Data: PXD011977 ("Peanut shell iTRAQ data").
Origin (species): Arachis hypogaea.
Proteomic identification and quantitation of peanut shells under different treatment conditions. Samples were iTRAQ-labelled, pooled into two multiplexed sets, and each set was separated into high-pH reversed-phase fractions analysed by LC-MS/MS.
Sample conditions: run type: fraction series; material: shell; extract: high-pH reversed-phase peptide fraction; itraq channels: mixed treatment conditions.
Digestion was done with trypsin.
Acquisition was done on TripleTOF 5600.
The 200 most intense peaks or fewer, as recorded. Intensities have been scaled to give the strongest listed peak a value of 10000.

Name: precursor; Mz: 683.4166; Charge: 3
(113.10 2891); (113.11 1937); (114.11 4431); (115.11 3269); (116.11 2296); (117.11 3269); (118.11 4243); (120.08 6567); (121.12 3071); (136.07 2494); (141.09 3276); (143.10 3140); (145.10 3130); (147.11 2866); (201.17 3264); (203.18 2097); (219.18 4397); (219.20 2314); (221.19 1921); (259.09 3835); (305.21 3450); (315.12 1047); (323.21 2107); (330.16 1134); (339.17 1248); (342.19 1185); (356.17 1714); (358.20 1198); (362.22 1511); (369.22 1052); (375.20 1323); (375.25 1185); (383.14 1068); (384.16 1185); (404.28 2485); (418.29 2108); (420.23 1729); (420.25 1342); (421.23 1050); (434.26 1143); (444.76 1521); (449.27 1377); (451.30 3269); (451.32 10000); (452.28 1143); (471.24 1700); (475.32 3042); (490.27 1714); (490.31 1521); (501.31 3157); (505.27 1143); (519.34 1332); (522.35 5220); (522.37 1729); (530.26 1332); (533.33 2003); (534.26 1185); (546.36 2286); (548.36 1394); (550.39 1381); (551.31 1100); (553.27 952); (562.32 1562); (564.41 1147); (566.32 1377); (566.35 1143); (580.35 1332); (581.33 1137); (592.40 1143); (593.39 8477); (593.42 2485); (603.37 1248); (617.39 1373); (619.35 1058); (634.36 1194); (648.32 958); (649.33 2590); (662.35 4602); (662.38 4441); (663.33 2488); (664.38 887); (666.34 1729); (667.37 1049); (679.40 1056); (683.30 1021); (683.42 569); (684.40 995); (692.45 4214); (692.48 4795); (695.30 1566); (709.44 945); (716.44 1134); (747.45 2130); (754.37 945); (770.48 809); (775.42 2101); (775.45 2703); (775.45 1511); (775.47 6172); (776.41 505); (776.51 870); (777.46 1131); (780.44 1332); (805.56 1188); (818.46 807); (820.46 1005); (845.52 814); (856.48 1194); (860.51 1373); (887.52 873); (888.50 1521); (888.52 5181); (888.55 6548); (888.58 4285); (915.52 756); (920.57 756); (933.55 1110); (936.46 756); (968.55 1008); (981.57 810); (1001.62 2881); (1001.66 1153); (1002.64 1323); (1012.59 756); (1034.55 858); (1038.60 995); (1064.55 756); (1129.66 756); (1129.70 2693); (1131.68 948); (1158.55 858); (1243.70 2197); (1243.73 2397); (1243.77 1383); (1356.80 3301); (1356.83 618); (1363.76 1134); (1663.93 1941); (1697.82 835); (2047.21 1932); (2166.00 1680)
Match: (itraq8)-DLELLLQNLVAAK(itraq8)
Match confidence: 99%
PTMs: an iTRAQ 8-plex tag on the N-terminus and an iTRAQ 8-plex tag on K13 | Chemical formula: C79[13C]14H162N22[15N]2O26 | Theoretical neutral mass: 2047.2503 Da | Backbone bonds with an ion: 12 of 12 | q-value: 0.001 | Source protein: Haloacid dehalogenase-like hydrolase domain-containing protein (Ahy_A03g010612, A0A445DMX2) | Protein positions: 305-317 | Residues whose order the peaks leave open: none
Fragment ions: 451.32 is y1 | 593.39 is y3 | 522.35 is y2 | 888.52 is b5 | 662.38 is b3 | 114.11 is tag reporter | 118.11 is tag reporter | 692.45 is y4 | 1356.80 is b9 | 115.11 is tag reporter | 117.11 is tag reporter | 121.12 is tag reporter | 113.10 is tag reporter | 1001.62 is b6 | 1243.73 is b8 | 116.11 is tag reporter | 533.33 is b2 | 113.11 is tag reporter | 775.45 is b4 | 420.25 is b1 | 1129.66 is b7